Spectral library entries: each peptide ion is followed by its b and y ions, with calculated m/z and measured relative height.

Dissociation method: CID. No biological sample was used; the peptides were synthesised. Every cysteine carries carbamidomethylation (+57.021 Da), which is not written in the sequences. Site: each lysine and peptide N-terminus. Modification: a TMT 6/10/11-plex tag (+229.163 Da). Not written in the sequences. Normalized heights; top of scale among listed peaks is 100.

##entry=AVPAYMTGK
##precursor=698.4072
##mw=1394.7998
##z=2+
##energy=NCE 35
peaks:
301.207/29 b1
376.276/2 y1
400.276/37 b2
433.297/6 y2
498.773/1 y7++
534.345/9 y3
548.307/1 y8++
568.366/4 b4
665.385/15 y4
731.429/5 b5
828.449/7 y5
862.469/4 b6
899.486/3 y6
963.517/2 b7
996.539/100 y7
1095.607/9 y8

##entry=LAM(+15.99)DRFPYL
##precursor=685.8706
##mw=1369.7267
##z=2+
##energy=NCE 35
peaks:
295.165/8 y2
343.254/30 b1
392.218/9 y3
414.291/12 b2
416.731/9 b5++
479.229/2 y7++
490.265/14 b6++
514.747/7 y8++
539.286/30 y4
561.327/12 b3
620.323/100 b8++
676.354/65 b4
695.388/41 y5
810.414/12 y6
832.455/5 b5
957.450/4 y7
979.523/5 b6
1028.487/14 y8
1076.576/9 b7

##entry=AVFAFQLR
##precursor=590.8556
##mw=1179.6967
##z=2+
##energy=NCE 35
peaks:
175.119/14 y1
288.203/7 y2
301.207/70 b1
400.276/57 b2
416.262/5 y3
547.344/48 b3
563.330/23 y4
618.381/100 b4
634.367/23 y5
765.450/56 b5
781.436/78 y6
880.504/62 y7
893.508/82 b6
1006.592/40 b7

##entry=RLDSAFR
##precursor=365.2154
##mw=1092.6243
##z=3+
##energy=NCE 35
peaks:
175.119/5 y1
193.639/4 b1++
307.695/100 b3++
322.187/10 y2
351.211/5 b4++
386.729/8 b5++
393.224/6 y3
460.264/16 b6++
480.257/40 y4
595.283/2 y5

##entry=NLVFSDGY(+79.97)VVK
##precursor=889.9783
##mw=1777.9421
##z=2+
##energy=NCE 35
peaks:
344.213/21 b1
376.276/50 y1
457.297/32 b2
475.344/10 y2
556.366/59 b3
574.413/10 y3
612.299/1 y8++
661.833/2 y9++
703.434/33 b4
718.375/5 y10++
790.466/33 b5
817.442/8 y4
874.464/100 y5
905.493/86 b6
962.514/3 b7
989.491/7 y6
1076.523/26 y7
1205.544/18 b8
1223.591/40 y8
1304.613/9 b9
1322.660/15 y9
1403.681/28 b10
1435.744/4 y10

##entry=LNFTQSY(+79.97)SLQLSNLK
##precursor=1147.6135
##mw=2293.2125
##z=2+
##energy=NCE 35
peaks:
343.254/16 b1
376.276/48 y1
457.297/41 b2
489.360/37 y2
522.834/3 y7++
603.403/28 y3
604.366/49 b3
687.865/22 y9++
690.435/100 y4
705.413/40 b4
731.381/2 y10++
795.411/3 y11++
803.519/70 y5
833.472/60 b5
919.469/6 y13++
920.504/24 b6
931.577/53 y6
976.490/8 y14++
1044.661/24 y7
1131.693/58 y8
1163.534/10 b7
1250.566/11 b8
1363.650/41 b9
1374.723/21 y9
1461.755/60 y10
1491.708/52 b10
1589.814/3 y11
1604.792/52 b11
1690.861/37 y12
1691.824/31 b12
1805.867/20 b13
1837.930/21 y13
1918.951/38 b14
1951.973/23 y14

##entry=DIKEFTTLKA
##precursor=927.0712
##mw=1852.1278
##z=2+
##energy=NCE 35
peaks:
345.197/5 b1
447.313/7 y2
458.281/2 b2
560.397/4 y3
647.376/2 b7++
661.445/5 y4
698.434/6 y8++
703.918/1 b8++
754.976/100 y9++
762.492/6 y5
815.539/7 b3
882.547/28 b9++
909.561/12 y6
944.582/8 b4
1038.603/8 y7
1091.650/4 b5
1192.698/3 b6
1293.745/3 b7
1395.861/4 y8
1406.830/5 b8
1508.945/3 y9

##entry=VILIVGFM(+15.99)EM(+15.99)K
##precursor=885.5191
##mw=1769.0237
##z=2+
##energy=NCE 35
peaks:
329.239/40 b1
376.276/40 y1
442.323/30 b2
523.311/10 y2
555.407/60 b3
652.354/10 y3
668.491/80 b4
767.559/100 b5
799.389/20 y4
824.581/30 b6
946.458/20 y5
971.649/10 b7
1003.479/70 y6
1102.547/40 y7
1118.684/10 b8
1215.631/20 y8
1247.727/20 b9
1328.716/20 y9
1441.800/20 y10

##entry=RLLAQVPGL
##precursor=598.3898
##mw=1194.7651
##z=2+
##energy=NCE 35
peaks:
286.176/52 y3
385.245/6 y4
386.271/4 b1
406.271/37 b5++
455.805/73 b6++
499.355/2 b2
504.332/16 b7++
513.303/1 y5
532.843/27 b8++
584.340/2 y6
612.439/4 b3
683.477/5 b4
811.535/16 b5
910.604/100 b6

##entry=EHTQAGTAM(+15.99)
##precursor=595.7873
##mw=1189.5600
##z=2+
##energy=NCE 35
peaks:
237.090/17 y2
338.138/6 y3
359.213/7 b1
363.193/7 b4++
395.159/9 y4
398.711/7 b5++
427.222/15 b6++
466.197/22 y5
477.746/26 b7++
496.272/19 b2
513.264/100 b8++
695.303/6 y7
725.378/33 b4
796.415/41 b5
832.362/2 y8
853.437/17 b6
954.484/24 b7
1025.521/22 b8